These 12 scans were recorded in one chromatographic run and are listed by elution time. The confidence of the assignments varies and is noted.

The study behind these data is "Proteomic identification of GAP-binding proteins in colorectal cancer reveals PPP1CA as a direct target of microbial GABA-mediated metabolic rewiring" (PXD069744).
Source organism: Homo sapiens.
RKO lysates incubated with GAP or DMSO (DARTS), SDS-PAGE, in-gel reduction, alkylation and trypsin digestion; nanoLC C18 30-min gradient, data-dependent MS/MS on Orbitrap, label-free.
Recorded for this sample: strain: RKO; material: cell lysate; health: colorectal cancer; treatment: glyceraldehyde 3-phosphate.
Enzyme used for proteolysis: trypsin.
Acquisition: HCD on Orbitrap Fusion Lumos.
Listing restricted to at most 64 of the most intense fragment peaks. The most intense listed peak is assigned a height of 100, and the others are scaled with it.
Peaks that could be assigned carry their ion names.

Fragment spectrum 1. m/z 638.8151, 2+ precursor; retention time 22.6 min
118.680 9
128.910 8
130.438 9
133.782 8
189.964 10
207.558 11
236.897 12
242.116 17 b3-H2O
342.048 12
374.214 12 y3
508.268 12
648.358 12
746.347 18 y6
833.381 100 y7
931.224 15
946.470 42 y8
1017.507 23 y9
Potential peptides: {"ASTALSNEQ[+0.9840]QAR": 0.50, "ASTALSN[+0.9840]EQQAR": 0.25, "ASTALSNEQQ[+0.9840]AR": 0.10}
Measured neutral mass: 1275.616 Da

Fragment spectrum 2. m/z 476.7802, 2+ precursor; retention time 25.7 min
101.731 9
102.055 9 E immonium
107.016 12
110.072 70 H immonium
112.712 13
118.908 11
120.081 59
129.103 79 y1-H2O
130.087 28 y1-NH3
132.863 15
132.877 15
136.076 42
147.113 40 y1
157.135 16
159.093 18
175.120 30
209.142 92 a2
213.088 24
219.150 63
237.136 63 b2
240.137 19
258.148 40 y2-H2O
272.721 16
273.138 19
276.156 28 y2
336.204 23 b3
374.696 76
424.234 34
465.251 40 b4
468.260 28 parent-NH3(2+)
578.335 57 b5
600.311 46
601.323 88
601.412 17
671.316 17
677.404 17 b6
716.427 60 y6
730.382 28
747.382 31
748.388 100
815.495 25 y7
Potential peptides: {"HVVQ[+0.9840]IVEK": 0.99}
Error: +7.3 ppm; Measured neutral mass: 951.546 Da

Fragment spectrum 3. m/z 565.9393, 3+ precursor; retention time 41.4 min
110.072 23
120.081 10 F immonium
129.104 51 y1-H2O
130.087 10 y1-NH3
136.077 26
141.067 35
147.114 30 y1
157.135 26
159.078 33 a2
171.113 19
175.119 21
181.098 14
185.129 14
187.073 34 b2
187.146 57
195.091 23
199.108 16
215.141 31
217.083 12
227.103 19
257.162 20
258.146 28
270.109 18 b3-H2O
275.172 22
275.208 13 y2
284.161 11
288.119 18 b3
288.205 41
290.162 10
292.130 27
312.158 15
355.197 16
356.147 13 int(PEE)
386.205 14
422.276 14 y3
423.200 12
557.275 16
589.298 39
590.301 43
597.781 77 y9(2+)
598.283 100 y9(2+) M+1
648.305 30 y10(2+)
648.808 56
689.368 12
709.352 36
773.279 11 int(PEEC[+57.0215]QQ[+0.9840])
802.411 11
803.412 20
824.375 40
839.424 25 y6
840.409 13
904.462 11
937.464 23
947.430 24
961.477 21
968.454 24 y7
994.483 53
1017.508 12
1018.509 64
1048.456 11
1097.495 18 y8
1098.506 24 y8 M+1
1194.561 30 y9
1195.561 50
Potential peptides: {"ADTLTPEEC[+57.0215]QQ[+0.9840]FKK": 0.55, "ADTLTPEEC[+57.0215]Q[+0.9840]QFKK": 0.45}
Measured neutral mass: 1694.796 Da

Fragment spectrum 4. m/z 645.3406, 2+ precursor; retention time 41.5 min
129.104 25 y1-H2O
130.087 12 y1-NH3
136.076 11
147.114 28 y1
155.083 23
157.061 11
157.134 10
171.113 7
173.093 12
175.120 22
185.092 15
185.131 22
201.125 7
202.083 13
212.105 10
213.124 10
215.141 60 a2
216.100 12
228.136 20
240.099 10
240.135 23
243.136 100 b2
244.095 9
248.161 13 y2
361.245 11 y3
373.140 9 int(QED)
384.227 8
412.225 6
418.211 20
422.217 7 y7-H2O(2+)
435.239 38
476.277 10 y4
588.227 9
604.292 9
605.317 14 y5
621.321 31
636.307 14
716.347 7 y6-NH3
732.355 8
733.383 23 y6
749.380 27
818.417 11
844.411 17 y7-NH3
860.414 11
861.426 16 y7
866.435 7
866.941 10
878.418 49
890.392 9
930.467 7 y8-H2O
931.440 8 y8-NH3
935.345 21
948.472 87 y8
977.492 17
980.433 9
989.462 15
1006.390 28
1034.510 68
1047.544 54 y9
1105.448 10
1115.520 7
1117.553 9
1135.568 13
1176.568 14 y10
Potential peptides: {"LQ[+0.9840]VSQQEDITK": 0.99}
Error: +12.1 ppm; Measured neutral mass: 1288.667 Da

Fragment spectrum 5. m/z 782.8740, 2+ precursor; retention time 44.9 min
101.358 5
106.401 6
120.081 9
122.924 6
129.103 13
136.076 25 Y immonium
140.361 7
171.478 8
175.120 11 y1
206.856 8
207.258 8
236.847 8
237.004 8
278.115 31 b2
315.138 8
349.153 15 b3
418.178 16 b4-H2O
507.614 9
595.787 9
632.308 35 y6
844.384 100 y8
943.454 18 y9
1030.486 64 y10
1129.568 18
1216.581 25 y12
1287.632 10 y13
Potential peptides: {"YNASVSVPDSSGPER": 0.99}
Error: +10.8 ppm; Measured neutral mass: 1563.733 Da

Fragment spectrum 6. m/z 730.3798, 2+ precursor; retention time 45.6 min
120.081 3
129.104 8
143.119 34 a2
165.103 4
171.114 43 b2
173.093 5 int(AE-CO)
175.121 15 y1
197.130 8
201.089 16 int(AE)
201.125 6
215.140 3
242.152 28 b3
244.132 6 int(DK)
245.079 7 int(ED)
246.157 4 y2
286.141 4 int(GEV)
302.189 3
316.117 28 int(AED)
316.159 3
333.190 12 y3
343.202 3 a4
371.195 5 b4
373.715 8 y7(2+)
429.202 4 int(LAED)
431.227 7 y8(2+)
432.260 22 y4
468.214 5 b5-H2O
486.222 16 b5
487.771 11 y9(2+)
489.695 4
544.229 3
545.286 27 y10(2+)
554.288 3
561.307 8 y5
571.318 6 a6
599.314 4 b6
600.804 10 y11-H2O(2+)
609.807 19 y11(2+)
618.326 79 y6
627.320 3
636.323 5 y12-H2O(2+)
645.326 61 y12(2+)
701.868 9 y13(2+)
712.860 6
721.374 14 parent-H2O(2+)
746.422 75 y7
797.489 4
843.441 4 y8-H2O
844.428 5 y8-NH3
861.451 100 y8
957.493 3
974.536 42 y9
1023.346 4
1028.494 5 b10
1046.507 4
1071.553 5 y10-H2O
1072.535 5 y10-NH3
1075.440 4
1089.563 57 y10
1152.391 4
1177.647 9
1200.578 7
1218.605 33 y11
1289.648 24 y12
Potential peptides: {"GLAEDIDKGEVSAR": 0.99}
Error: +9.3 ppm; Measured neutral mass: 1458.745 Da

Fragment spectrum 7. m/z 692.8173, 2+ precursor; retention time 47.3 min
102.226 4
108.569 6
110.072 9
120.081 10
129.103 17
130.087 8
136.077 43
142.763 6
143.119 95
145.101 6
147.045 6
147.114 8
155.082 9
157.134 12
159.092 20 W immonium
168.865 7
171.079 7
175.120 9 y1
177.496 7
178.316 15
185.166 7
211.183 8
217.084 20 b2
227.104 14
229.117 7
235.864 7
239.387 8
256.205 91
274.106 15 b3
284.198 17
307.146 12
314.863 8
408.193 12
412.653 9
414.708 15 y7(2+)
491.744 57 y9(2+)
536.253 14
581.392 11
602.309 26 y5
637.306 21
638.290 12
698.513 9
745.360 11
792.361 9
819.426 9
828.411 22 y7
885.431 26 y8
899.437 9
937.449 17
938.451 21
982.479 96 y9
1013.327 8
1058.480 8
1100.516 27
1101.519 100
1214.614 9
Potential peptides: {"TDGEPGPQ[+0.9840]GWSPR": 0.98}
Error: +10.5 ppm; Measured neutral mass: 1383.620 Da

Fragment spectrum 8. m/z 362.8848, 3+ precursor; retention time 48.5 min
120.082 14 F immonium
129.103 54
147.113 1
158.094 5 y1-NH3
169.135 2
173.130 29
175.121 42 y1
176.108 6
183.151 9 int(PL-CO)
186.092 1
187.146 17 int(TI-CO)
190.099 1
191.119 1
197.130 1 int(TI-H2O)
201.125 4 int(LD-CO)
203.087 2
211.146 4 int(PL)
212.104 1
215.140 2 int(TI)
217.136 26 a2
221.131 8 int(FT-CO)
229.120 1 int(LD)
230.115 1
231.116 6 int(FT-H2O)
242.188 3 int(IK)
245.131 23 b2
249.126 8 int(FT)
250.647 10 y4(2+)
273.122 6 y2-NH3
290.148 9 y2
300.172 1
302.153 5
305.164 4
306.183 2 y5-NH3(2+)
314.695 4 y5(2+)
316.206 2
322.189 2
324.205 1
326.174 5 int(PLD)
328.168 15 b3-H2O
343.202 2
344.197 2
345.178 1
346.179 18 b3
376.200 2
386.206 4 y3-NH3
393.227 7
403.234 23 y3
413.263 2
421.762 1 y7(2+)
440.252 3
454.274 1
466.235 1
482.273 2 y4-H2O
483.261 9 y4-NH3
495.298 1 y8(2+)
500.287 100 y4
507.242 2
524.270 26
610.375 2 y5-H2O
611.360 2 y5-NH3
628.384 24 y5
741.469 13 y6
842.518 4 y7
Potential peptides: {"PFTIKPLDR": 0.99}
Error: +8.5 ppm; Measured neutral mass: 1085.633 Da

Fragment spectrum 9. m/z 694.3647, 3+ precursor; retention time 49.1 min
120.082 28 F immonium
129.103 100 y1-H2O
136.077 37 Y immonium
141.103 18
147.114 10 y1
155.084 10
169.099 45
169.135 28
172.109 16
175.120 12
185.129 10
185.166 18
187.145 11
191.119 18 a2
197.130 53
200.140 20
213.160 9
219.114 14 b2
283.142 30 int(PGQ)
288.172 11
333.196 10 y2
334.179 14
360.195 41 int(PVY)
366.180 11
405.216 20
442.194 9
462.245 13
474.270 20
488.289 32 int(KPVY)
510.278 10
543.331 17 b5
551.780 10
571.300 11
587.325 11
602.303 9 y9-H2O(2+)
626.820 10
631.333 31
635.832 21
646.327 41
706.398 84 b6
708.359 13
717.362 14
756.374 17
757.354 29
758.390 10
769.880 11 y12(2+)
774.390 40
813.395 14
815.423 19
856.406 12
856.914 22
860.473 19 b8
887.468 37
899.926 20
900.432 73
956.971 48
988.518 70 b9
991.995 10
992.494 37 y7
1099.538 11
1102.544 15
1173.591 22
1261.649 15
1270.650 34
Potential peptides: {"FAKPVYPGQTLQTEM[+57.0215]WK": 0.65, "FAKPVYPGQTLQTE[+57.0215]MWK": 0.05, "another sequence or form": 0.30}
Measured neutral mass: 2080.072 Da

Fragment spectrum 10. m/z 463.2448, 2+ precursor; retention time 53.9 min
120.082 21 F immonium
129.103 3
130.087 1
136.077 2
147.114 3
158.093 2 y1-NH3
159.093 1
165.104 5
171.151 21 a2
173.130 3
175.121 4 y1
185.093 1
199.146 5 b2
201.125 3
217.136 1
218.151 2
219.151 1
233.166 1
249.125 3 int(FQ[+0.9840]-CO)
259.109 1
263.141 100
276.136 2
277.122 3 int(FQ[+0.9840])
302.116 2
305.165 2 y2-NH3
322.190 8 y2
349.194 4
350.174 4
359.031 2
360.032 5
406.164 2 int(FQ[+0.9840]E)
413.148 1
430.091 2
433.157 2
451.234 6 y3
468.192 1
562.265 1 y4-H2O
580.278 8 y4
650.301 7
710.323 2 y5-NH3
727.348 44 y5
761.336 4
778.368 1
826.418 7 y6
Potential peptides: {"VVFQ[+0.9840]EFR": 0.99}
Error: +4.9 ppm; Measured neutral mass: 924.475 Da

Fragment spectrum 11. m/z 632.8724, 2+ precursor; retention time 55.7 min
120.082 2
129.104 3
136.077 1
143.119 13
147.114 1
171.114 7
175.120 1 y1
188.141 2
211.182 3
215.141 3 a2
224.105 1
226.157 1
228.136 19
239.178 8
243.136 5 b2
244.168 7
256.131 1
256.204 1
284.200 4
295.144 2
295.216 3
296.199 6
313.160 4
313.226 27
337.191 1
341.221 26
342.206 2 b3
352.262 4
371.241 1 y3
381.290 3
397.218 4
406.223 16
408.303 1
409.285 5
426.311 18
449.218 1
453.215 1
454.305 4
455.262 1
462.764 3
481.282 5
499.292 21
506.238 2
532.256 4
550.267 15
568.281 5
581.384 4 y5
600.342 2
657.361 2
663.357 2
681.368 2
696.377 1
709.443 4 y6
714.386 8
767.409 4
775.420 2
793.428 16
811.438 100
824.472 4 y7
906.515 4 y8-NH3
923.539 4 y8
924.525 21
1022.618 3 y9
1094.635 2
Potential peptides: {"LQ[+0.9840]VVDQPLPVR": 0.90}
Error: +9.1 ppm; Measured neutral mass: 1263.730 Da

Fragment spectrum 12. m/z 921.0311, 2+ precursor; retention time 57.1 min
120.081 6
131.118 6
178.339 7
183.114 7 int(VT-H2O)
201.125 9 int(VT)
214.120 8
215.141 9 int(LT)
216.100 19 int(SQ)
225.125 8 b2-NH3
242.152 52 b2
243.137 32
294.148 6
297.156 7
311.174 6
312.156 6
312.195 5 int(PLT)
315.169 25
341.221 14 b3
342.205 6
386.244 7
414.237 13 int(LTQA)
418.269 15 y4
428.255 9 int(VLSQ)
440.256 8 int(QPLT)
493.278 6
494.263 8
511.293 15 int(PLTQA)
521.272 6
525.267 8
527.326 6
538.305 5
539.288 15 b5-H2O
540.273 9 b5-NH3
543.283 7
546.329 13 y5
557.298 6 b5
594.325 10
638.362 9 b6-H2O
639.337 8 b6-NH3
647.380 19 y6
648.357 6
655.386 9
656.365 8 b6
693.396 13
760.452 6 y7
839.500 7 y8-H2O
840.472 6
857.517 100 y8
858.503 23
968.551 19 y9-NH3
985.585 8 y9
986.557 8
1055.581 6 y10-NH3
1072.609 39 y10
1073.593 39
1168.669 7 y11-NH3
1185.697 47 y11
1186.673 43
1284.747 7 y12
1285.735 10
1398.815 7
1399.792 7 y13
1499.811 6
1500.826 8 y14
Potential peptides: {"LQVTN[+0.9840]VLSQPLTQATVK": 0.85, "LQVTNVLSQ[+0.9840]PLTQATVK": 0.10}
Error: +9.3 ppm; Measured neutral mass: 1840.048 Da